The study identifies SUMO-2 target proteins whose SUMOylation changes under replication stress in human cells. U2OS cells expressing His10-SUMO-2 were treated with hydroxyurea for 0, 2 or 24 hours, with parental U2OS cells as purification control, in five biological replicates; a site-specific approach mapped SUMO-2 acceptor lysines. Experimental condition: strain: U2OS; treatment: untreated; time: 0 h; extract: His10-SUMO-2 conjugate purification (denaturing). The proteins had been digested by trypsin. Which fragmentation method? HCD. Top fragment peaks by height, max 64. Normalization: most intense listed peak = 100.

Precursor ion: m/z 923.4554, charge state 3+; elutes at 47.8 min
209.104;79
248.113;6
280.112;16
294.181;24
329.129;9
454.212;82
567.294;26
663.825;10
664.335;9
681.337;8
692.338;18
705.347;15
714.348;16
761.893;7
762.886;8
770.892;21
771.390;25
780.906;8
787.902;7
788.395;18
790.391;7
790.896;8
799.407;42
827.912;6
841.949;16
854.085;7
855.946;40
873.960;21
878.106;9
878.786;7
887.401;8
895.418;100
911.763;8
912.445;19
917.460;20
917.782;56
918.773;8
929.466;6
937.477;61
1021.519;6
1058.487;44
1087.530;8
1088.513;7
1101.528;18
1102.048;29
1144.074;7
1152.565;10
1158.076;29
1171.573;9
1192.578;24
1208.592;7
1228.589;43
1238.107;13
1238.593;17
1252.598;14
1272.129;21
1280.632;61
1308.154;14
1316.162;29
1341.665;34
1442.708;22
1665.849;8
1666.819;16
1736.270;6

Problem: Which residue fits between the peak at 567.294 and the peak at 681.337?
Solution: Difference 114.043, in line with asparagine (N) (residue mass 114.043).

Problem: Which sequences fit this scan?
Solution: HAGSLTNHRQSHTLGIYPC(+57.02)AIC(+57.02)FK
How sure: near certain, 99%

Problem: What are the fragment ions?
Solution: 209.104 -> b2; 248.113 -> b3-H2O; 294.181 -> y2; 329.129 -> int(PC(+57.02)A); 454.212 -> y3; 567.294 -> b6; 663.825 -> b12++; 681.337 -> b7; 705.347 -> b13-H2O++; 714.348 -> b13++; 761.893 -> b14-H2O++; 770.892 -> b14++; 771.390 -> b14++ M+1; 790.391 -> y13++; 790.896 -> b15-NH3++; 799.407 -> b15++; 854.085 -> y22+++; 855.946 -> b16++; 895.418 -> y7; 917.460 -> prec-H2O+++; 917.782 -> prec-NH3+++; 937.477 -> b17++; 1058.487 -> y8; 1101.528 -> b20++; 1158.076 -> b21++; 1171.573 -> y9; 1208.592 -> y20++; 1228.589 -> y10; 1238.107 -> b22++; 1272.129 -> y22-NH3++; 1280.632 -> y22++; 1316.162 -> y23++; 1341.665 -> y11; 1442.708 -> y12; 1666.819 -> y14